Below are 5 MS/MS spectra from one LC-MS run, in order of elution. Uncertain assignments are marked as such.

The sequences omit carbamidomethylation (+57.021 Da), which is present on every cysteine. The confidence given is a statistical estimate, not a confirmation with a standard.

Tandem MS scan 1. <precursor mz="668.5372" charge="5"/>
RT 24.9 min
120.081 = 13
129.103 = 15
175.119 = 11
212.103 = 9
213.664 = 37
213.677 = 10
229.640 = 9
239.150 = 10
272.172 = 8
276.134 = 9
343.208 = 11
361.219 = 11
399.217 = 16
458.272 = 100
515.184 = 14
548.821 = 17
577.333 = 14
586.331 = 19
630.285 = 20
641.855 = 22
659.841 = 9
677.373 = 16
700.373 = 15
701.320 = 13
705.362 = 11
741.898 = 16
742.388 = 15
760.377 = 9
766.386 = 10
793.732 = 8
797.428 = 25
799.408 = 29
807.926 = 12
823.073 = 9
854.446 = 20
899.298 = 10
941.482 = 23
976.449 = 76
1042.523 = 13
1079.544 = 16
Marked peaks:
175.119 y1
361.219 y3
458.272 y4
229.640 y4²⁺
586.331 y5
700.373 y6
797.428 y7
399.217 y7²⁺
854.446 y8
941.482 y9
1042.523 y10
548.821 b11²⁺
577.333 b12²⁺
641.855 b13²⁺
677.373 b14²⁺
741.898 b15²⁺
799.408 b16²⁺
343.208 y3-H2O
212.103 internal PN
Rank 1: GPPRPRPAPAVGEAEDKENQQATSGPNQPSVR selected as M+1
Probability: 0.65
Could also be: GPPRPRPAPAVGEAEDKEN[+0.9840]QQATSGPNQPSVR (0.20); anything else (0.15)

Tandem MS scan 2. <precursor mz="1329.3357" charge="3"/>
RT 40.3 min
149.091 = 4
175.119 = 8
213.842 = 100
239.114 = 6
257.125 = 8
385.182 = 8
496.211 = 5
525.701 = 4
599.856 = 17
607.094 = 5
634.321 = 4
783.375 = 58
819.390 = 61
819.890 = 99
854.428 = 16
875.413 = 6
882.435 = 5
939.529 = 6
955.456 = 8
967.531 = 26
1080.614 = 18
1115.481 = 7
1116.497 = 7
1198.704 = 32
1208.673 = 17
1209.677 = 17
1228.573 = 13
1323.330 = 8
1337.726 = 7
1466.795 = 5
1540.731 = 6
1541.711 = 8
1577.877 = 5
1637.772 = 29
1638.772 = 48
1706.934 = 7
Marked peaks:
175.119 y1
783.375 y7
955.456 y9
1115.481 y10
1228.573 y11
1540.731 y14
1637.772 y15
819.390 y15²⁺
967.531 b8
1080.614 b9
1208.673 b10
1706.934 b14
385.182 internal QQQ
819.890 y15²⁺ iso1
1209.677 b10 iso1
1638.772 y15 iso1
Rank 1: RAQQEQLLLQKQLQ[+0.9840]QQQQQPPSQLCTAPASSHER selected as M+2
Probability: 0.15
Could also be: RAQQEQLLLQKQ[+0.9840]LQQQQQQPPSQLCTAPASSHER selected as M+2 (0.15); RAQQEQLLLQKQLQQQQQQ[+0.9840]PPSQLCTAPASSHER selected as M+2 (0.10); RAQQEQLLLQKQLQQQQQQPPSQLCTAPASSHER selected as M+3 (0.10); anything else (0.50)

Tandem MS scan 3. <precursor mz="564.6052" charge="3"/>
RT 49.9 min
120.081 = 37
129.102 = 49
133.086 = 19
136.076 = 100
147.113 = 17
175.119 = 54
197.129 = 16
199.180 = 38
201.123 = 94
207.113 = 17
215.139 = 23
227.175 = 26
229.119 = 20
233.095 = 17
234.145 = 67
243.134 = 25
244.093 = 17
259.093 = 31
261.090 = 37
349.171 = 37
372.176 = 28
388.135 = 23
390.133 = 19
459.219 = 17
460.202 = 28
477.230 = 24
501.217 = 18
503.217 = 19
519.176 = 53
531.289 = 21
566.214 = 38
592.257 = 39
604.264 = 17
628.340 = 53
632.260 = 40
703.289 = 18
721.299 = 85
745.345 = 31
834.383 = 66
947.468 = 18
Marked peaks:
147.113 y1
234.145 y2
349.171 y3
477.230 y4
592.257 y5
721.299 y6
834.383 y7
947.468 y8
261.090 b2
390.133 b3
519.176 b4
632.260 b5
745.345 b6
129.102 y1-H2O
459.219 y4-H2O
460.202 y4-NH3
703.289 y6-H2O
233.095 a2
604.264 a5
199.180 internal IL-CO
215.139 internal EI-CO
227.175 internal IL
243.134 internal EI
244.093 internal DQ
259.093 internal EE
372.176 internal EEI
388.135 internal EEE
501.217 internal EEEI
Rank 1: MEEEILLLEDQN[+0.9840]SK
Probability: 0.99

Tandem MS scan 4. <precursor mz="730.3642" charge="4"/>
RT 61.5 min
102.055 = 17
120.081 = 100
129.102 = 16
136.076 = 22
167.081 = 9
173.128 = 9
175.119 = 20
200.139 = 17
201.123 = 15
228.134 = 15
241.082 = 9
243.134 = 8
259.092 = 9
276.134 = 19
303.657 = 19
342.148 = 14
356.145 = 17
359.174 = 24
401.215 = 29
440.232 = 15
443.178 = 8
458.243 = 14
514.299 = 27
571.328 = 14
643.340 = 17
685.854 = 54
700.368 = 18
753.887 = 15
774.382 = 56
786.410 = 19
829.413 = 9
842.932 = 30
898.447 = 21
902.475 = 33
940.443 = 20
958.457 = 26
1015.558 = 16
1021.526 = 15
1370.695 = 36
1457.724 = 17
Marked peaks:
175.119 y1
401.215 y3
514.299 y4
643.340 y5
774.382 y6
902.475 y7
1015.558 y8
1370.695 y11
685.854 y11²⁺
1457.724 y12
842.932 y14²⁺
359.174 b3
458.243 b4
571.328 b5
700.368 b6
829.413 b7
958.457 b8
898.447 y15-NH3²⁺
342.148 b3-NH3
440.232 b4-H2O
940.443 b8-H2O
173.128 internal IS-CO
200.139 internal NI-CO
201.123 internal IS
228.134 internal NI
241.082 internal EE-H2O
243.134 internal LE
259.092 internal EE
276.134 internal FQ
356.145 internal PEE
443.178 internal SPEE
102.055 Imm-E
120.081 Imm-F
Rank 1: QMVVLEEEFQNISPEELKMELPER selected as M+1
Probability: 0.99

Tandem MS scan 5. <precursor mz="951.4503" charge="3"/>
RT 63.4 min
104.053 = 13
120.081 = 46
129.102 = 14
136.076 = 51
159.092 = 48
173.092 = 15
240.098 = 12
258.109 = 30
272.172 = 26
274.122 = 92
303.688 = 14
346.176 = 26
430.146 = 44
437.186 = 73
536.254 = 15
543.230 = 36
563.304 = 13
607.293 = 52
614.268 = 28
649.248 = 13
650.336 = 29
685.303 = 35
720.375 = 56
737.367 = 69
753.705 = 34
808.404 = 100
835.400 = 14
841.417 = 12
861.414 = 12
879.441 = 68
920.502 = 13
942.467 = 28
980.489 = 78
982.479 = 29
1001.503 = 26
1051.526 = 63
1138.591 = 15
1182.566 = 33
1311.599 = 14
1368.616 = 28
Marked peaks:
563.304 y5
650.336 y6
737.367 y7
808.404 y8
129.102 y1-H2O
437.186 internal LCY
536.254 internal LCYV
104.053 Imm-M
120.081 Imm-F
136.076 Imm-Y
Rank 1: EKLCYVALDFEQEM[+15.9949]ATVASSSSLEK selected as M+1
Probability: 0.60
Could also be: anything else (0.40)

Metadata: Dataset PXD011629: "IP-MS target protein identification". Sample conditions: material: SDS-PAGE gel band of immunoprecipitate; treatment: immunoprecipitation with monoclonal antibody; extract: antibody pull-down, in-gel digest. The enzyme used for digestion was trypsin. Fragmented by HCD.